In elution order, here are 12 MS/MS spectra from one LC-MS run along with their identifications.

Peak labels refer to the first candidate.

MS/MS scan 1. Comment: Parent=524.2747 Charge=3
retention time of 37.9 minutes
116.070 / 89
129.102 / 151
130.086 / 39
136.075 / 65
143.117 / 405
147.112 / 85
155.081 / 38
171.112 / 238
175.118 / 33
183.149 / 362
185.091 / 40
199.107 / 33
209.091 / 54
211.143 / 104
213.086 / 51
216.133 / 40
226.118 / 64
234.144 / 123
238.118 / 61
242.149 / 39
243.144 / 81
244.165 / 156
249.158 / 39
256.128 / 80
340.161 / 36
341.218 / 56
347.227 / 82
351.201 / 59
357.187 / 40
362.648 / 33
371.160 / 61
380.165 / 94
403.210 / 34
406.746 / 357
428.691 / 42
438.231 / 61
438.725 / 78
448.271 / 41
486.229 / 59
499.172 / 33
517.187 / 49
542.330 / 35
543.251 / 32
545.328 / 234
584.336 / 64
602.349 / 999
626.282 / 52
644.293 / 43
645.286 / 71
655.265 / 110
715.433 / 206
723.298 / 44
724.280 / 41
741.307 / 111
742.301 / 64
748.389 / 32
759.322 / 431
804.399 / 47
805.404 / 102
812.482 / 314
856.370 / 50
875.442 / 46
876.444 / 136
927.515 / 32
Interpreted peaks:
mz,ion
602.349,y6
759.322,b7
143.117,int(IG-CO)
183.149,int(PI-CO)
406.746,y8^2
812.482,y8
171.112,int(IG)
545.328,y5
715.433,y7
129.102,y1-H2O
234.144,y2
741.307,b7-H2O
211.143,int(PI)
380.165,b7^2
147.112,y1
347.227,y3
243.144,b2
256.128,int(GPT)
742.301,b7-NH3
584.336,y6-H2O
226.118,b2-NH3
238.118,int(GPT-H2O)
371.160,b7-H2O^2
486.229,b4
626.282,b6-H2O
213.086,int(DP)
856.370,b8
644.293,b6
428.691,b8^2
448.271,y4
357.187,b3
185.091,int(DP-CO)
216.133,y2-H2O
130.086,y1-NH3
155.081,int(GP)
340.161,b3-NH3
199.107,int(PT)
543.251,b5
927.515,y9
ID: NKNEGTDPIGPTLSK (confident, 99%)

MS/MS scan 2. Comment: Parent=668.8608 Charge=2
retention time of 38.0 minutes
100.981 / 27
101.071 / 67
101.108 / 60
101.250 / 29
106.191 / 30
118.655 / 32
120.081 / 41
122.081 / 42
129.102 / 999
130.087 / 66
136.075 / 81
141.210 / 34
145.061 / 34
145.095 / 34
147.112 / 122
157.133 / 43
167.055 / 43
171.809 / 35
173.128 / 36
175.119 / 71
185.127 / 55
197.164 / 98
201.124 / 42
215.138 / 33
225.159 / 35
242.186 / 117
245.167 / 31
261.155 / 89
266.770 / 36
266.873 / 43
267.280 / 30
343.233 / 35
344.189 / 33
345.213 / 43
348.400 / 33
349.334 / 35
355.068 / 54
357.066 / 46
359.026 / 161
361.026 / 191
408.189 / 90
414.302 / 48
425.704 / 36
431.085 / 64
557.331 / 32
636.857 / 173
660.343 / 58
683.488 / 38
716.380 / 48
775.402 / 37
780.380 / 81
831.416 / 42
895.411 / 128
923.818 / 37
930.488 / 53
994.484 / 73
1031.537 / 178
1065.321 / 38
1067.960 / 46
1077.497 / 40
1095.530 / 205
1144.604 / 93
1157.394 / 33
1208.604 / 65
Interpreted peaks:
mz,ion
129.102,y1-H2O
1095.530,y10
1031.537,y10-CH4SO
636.857,prec-CH4SO^2
895.411,y8
147.112,y1
242.186,b2
408.189,y3
261.155,y2
780.380,y7
994.484,y9
130.087,y1-NH3
1208.604,y11
101.108,a1
660.343,prec-NH3^2
930.488,y9-CH4SO
831.416,y8-CH4SO
225.159,b2-NH3
343.233,b3
344.189,y3-CH4SO
557.331,b5
ID: KITVDSATLM(+15.99)NK (confident, 99%)

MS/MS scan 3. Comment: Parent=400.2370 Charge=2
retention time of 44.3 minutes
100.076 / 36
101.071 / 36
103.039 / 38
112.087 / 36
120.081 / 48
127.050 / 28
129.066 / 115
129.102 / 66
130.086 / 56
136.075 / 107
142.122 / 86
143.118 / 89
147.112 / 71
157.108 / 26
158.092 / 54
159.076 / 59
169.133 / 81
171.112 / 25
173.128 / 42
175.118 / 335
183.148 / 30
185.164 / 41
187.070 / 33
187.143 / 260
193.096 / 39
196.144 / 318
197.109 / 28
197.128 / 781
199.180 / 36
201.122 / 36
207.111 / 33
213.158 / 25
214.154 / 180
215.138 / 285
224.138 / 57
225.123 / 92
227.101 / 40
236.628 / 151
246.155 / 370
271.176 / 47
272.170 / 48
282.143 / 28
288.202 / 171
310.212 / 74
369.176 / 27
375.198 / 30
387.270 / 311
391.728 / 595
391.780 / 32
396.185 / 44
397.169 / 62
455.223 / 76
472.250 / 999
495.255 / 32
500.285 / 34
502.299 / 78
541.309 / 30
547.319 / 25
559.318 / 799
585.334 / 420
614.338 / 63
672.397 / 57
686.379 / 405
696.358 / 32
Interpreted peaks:
mz,ion
472.250,y4
197.128,b2-H2O
585.334,y5
686.379,y6
246.155,y2
175.118,y1
215.138,b2
187.143,a2
236.628,y4^2
455.223,y4-NH3
310.212,b3-H2O
158.092,y1-NH3
227.101,int(PE)
112.087,imm R-NH3
375.198,y3
157.108,y1-H2O
ID: ITIPEAR (confident, 99%)

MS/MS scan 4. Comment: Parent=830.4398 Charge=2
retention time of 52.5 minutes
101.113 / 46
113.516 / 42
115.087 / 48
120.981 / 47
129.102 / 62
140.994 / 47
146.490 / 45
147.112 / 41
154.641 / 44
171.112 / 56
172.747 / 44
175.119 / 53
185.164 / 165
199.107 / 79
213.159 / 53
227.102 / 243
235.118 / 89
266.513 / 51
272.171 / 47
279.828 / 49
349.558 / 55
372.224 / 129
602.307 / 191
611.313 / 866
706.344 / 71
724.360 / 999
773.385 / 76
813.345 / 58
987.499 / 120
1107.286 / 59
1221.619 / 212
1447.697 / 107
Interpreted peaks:
mz,ion
724.360,y13^2
611.313,y11^2
227.102,int(PE)
1221.619,y11
602.307,y11-H2O^2
185.164,a2
372.224,y3
987.499,y9
1447.697,y13
235.118,int(PH)
199.107,int(PE-CO)
129.102,y1-H2O
213.159,b2
147.112,y1
ID: LVPEPHSVDLSNPQK (fairly confident, 90%)

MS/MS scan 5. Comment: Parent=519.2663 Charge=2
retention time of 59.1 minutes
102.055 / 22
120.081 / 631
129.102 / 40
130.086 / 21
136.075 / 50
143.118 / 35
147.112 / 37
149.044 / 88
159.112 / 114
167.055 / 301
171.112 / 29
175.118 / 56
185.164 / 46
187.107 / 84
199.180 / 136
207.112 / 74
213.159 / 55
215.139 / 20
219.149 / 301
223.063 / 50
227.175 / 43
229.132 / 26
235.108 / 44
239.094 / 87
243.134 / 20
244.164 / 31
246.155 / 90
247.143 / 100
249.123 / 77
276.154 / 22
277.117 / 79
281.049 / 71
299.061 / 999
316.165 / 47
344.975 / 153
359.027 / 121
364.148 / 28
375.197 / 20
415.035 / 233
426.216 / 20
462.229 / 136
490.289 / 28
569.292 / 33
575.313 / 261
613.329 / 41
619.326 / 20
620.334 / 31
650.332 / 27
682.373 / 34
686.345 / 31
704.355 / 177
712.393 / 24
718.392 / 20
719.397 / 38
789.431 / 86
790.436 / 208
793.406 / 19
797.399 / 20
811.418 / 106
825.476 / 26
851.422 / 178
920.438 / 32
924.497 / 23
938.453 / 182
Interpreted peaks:
mz,ion
120.081,imm F
575.313,y5
938.453,y8
851.422,y7
704.355,y6
462.229,y4
159.112,a2
246.155,y2
187.107,b2
175.118,y1
316.165,b3-H2O
920.438,y8-H2O
686.345,y6-H2O
364.148,int(SFE)
102.055,imm E
426.216,y7^2
375.197,y3
ID: VSFELSEAR (confident, 99%)

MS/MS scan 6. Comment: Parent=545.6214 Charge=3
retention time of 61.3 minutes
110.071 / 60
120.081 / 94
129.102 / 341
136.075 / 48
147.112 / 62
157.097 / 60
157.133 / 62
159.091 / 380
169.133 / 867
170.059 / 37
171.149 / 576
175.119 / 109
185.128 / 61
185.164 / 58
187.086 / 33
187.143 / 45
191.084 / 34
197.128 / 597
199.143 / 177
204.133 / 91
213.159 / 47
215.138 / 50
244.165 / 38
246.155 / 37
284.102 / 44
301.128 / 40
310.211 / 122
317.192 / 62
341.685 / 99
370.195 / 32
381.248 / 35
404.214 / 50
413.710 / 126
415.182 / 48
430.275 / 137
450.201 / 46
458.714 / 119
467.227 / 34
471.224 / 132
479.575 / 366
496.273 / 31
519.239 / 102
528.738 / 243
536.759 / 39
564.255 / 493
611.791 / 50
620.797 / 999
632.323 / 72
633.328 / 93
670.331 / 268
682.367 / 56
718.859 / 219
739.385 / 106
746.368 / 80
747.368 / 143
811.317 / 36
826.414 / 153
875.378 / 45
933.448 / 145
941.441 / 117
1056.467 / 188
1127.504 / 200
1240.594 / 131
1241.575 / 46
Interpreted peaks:
mz,ion
620.797,y12^2
169.133,int(VP-CO)
197.128,int(VP)
171.149,a2
564.255,y11^2
479.575,y14^3
670.331,y13^2
528.738,y10^2
718.859,y14^2
1127.504,y11
1056.467,y10
199.143,b2
826.414,y8
430.275,y4
471.224,y9^2
1240.594,y12
413.710,y8^2
310.211,int(PVL)
941.441,y9
175.119,y1
739.385,y7
341.685,y6^2
317.192,y3
157.133,int(LA-CO)
185.128,int(LA)
110.071,imm H
185.164,int(VL-CO)
682.367,y6
611.791,y12-H2O^2
415.182,int(LADD)
213.159,int(VL)
246.155,y2
381.248,int(PVLA)
370.195,y7^2
496.273,int(PVLAD)
ID: VVPVLADDSGHDLAAR (confident, 99%)
Looks chimeric with: GVWNLDAEGK [z=2] - y1 147.112, b2 157.097, y2 204.133, y4 404.214, y5 519.239, y6 632.323, y7 746.368

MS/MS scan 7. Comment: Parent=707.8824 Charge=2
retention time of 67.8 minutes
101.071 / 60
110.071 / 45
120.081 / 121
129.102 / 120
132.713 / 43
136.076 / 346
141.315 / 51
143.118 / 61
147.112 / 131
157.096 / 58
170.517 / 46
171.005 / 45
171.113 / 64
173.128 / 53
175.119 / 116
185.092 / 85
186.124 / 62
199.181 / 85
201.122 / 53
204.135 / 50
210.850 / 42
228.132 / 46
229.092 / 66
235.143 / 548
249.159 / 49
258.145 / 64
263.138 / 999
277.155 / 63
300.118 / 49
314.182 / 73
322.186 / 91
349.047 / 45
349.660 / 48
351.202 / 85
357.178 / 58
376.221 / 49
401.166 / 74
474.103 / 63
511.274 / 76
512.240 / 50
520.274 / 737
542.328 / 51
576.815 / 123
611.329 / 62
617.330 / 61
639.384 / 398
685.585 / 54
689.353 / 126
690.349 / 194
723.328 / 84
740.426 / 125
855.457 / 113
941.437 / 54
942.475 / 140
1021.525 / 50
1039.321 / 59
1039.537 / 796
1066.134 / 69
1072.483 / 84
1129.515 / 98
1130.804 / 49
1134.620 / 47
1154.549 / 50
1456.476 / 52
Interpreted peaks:
mz,ion
263.138,b2
1039.537,y10
520.274,y10^2
235.143,a2
639.384,y6
136.076,imm Y
942.475,y9
147.112,y1
740.426,y7
576.815,y11^2
129.102,y1-H2O
855.457,y8
185.092,int(PS)
511.274,y10-H2O^2
401.166,int(PSDT)
258.145,y2-NH3
171.113,int(GL)
277.155,int(YL)
143.118,int(GL-CO)
101.071,imm Q
157.096,int(PS-CO)
542.328,y5
1021.525,y10-H2O
300.118,int(PSD)
376.221,b3
249.159,int(YL-CO)
1134.620,y11-H2O
ID: VYLPSDTPPGLQK (confident, 99%)

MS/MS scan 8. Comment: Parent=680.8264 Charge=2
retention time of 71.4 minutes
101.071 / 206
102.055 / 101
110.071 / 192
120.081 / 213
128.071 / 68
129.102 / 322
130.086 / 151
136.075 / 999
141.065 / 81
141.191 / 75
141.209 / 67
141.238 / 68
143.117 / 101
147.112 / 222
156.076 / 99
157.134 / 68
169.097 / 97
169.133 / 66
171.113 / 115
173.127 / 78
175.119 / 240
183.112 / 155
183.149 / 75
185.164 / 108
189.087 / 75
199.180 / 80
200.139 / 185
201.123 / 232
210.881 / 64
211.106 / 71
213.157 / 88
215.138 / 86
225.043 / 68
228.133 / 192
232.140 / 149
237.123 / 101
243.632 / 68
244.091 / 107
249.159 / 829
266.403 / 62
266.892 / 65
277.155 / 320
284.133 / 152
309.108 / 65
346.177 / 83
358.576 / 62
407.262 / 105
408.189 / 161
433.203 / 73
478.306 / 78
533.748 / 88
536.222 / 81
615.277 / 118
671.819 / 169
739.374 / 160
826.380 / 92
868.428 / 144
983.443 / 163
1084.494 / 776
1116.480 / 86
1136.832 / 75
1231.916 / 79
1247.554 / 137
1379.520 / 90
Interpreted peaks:
mz,ion
136.075,imm Y
249.159,a2
1084.494,y9
129.102,y1-H2O
277.155,b2
147.112,y1
120.081,imm F
671.819,prec-H2O^2
983.443,y8
739.374,y6
130.086,y1-NH3
868.428,y7
1247.554,y10
615.277,y10-H2O^2
407.262,y3
102.055,imm E
533.748,y9-H2O^2
478.306,y4
ID: LYTDEC(+57.02)TAFLK (confident, 99%)

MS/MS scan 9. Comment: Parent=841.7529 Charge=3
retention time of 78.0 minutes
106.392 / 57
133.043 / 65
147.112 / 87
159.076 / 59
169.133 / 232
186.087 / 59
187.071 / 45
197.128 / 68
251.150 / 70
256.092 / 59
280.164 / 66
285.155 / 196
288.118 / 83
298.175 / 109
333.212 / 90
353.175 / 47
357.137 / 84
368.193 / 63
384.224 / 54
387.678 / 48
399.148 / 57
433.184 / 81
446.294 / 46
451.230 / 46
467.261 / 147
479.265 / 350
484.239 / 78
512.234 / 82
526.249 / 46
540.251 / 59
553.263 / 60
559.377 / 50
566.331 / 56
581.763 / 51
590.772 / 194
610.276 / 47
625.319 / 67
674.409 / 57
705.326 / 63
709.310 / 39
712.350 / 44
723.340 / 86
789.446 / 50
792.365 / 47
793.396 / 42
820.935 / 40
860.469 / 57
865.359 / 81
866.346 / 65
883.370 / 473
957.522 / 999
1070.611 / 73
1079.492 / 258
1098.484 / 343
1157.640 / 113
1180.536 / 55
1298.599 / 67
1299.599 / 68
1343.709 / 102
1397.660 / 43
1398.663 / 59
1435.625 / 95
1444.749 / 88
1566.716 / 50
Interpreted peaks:
mz,ion
957.522,y9
883.370,b8
479.265,y9^2
1079.492,b10
169.133,int(PV-CO)
590.772,b11^2
1157.640,y11
298.175,int(PVT)
1343.709,y13
1435.625,b14-H2O
333.212,y3
1444.749,y14
147.112,y1
723.340,b7
288.118,int(TGE)
512.234,int(PADDL)
433.184,b8-H2O^2
865.359,b8-H2O
484.239,int(PVTGE)
1070.611,y10
251.150,b2
197.128,int(PV)
625.319,int(PADDLI)
280.164,int(PVT-H2O)
133.043,imm C(cam)
866.346,b8-NH3
705.326,b7-H2O
159.076,int(GT)
540.251,b10^2
860.469,y8
674.409,y6
399.148,int(PADD)
1180.536,b11
581.763,b11-H2O^2
1566.716,b15
559.377,y5
610.276,b12-H2O^2
446.294,y4
451.230,b4
187.071,int(GE)
820.935,y16^2
ID: HLAENGTC(+57.02)PVTGESLPADDLISVK (confident, 99%)

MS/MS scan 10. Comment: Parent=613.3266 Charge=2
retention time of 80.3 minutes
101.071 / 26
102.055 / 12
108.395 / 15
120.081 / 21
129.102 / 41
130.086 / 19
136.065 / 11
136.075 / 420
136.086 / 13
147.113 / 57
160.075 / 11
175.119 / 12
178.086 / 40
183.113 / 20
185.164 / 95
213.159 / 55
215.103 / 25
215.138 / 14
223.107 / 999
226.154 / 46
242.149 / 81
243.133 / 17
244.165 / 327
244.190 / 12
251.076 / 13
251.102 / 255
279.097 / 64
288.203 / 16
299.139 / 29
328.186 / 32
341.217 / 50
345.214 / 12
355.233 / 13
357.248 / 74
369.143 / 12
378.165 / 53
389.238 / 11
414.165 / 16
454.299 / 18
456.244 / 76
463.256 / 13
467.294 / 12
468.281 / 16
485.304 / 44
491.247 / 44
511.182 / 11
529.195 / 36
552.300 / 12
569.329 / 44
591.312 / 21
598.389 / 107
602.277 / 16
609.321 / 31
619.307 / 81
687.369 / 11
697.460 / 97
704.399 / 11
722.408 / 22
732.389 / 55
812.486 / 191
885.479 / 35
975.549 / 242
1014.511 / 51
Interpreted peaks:
mz,ion
223.107,a2
136.075,imm Y
244.165,y2
251.102,b2
975.549,y8
812.486,y7
598.389,y5
697.460,y6
185.164,int(VL-CO)
242.149,int(LQ)
456.244,int(DVLQ)
357.248,y3
279.097,int(YD)
147.113,y1
213.159,int(VL)
378.165,int(YDV)
341.217,int(VLQ)
226.154,y2-H2O
485.304,y4
491.247,int(YDVL)
129.102,y1-H2O
529.195,b4
328.186,int(DVL)
101.071,imm Q
215.103,int(DV)
130.086,y1-NH3
454.299,int(VLQI)
468.281,y4-NH3
414.165,b3
355.233,int(LQI)
467.294,y4-H2O
511.182,b4-H2O
ID: SYYDVLQIPK (confident, 99%)

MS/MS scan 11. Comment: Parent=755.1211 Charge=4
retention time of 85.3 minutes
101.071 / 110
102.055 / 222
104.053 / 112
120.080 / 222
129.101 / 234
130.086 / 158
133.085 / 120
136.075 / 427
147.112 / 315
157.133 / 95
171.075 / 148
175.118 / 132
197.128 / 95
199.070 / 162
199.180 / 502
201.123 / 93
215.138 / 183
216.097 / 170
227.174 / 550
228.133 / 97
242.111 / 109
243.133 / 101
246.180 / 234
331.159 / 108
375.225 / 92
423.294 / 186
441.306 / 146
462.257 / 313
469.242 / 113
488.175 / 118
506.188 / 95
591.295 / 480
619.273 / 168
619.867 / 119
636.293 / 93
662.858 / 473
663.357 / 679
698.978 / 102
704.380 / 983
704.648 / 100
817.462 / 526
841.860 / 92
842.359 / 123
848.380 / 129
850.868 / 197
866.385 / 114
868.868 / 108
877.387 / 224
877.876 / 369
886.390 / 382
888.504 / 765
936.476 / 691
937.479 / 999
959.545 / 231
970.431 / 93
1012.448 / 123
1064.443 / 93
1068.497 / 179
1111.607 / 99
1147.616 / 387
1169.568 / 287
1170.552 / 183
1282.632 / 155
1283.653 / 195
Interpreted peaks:
mz,ion
704.380,y6
888.504,y8
227.174,int(IL)
817.462,y7
199.180,int(IL-CO)
591.295,y5
136.075,imm Y
1147.616,y11
886.390,b17^2
877.876,b17-NH3^2
147.112,y1
462.257,y4
129.101,y1-H2O
246.180,y2
959.545,y9
877.387,b17-H2O^2
102.055,imm E
120.080,imm F
850.868,b16^2
215.138,int(LT)
216.097,b2
619.273,b6-NH3
199.070,b2-NH3
130.086,y1-NH3
848.380,b8-H2O
842.359,b16-NH3^2
866.385,b8
101.071,a1
331.159,int(STAA)
243.133,int(LE)
506.188,b5-NH3
197.128,int(LT-H2O)
636.293,b6
970.431,b19-H2O^2
1064.443,b10-H2O
375.225,y3
841.860,b16-H2O^2
ID: QSYSGLTESEGGFKDNAVSTAAILESEVK (confident, 99%)

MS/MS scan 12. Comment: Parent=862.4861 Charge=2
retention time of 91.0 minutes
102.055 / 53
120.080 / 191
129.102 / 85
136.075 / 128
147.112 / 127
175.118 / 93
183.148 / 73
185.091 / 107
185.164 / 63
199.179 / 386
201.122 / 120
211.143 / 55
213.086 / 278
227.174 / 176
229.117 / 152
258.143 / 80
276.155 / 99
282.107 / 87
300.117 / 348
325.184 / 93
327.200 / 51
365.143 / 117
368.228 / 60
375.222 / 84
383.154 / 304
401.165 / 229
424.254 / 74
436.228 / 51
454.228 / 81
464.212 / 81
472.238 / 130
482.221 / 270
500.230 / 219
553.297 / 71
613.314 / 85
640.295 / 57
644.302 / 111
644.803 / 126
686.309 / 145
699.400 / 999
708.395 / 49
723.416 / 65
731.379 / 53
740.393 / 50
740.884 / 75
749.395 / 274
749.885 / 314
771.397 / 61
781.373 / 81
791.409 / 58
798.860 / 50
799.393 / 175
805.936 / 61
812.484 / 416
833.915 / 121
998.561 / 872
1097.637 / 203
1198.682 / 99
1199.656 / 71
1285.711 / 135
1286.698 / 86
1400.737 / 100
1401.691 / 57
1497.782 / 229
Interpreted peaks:
mz,ion
699.400,y6
998.561,y8
812.484,y7
199.179,a2
300.117,int(PDS)
213.086,int(PD)
749.395,y13^2
401.165,int(PDST)
1497.782,y13
500.230,int(PDSTV)
1097.637,y9
227.174,b2
229.117,int(VE)
686.309,int(PDSTVW)
1285.711,y11
147.112,y1
201.122,int(TV)
185.091,int(PD-CO)
1400.737,y12
276.155,y2
1198.682,y10
325.184,int(LPN)
282.107,int(PDS-H2O)
129.102,y1-H2O
375.222,y3
258.143,y2-H2O
740.884,y13-NH3^2
424.254,int(PNLV)
183.148,int(LP-CO)
553.297,int(PNLVE)
805.936,y14^2
211.143,int(LP)
102.055,imm E
327.200,int(NLV)
740.393,y13-H2O^2
708.395,b7-H2O
ID: ILPDSTVWLPNLVEK (confident, 99%)

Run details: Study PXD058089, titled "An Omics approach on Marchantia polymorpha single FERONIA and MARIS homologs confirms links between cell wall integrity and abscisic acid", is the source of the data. The sample derives from Marchantia polymorpha. Conditions of this sample: run type: fraction series; material: thallus with rhizoids; pooled conditions: Tak-1, Tak-2, Mpfer-1, Mpmri-1; extract: strong cation exchange fractionation; fraction: SCX fraction 6. Digestion: trypsin. The mass spectrometer used was Q Exactive Plus, with HCD as the fragmentation method.